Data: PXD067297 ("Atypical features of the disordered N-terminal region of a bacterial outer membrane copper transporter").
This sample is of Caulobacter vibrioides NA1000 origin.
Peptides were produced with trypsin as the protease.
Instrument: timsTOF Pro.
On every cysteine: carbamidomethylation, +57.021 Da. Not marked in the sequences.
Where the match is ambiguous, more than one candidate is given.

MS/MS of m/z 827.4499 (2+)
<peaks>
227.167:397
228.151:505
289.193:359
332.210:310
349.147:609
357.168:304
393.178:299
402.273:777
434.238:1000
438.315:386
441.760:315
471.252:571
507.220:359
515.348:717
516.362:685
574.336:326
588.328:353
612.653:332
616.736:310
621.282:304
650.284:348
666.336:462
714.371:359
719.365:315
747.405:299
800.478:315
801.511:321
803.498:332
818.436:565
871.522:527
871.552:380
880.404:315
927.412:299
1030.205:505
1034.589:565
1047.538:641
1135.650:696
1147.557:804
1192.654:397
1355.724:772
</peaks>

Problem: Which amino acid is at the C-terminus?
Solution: Lysine (K)

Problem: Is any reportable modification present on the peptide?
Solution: No, nothing to report.

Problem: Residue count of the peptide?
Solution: A total of 16 residues.

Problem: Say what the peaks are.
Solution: 289.193 [y3], 402.273 [y4], 515.348 [y5], 800.478 [y8], 871.522 [y9], 1034.589 [y10], 1135.650 [y11], 1192.654 [y12], 1355.724 [y13], 588.328 [y12-NH3++], 818.436 [prec-H2O++], 393.178 [int. AYGT]

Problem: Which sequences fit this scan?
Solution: LNAYGTYADAVIIAAK - firm, 99%

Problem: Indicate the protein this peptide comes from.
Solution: Heme:hemopexin-binding protein (CCNA_00639, A0A0H3C583), residues 245 to 260.

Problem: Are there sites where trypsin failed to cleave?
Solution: Zero.

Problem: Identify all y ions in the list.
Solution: y3, y4, y5, y8, y9, y10, y11, y12 and y13.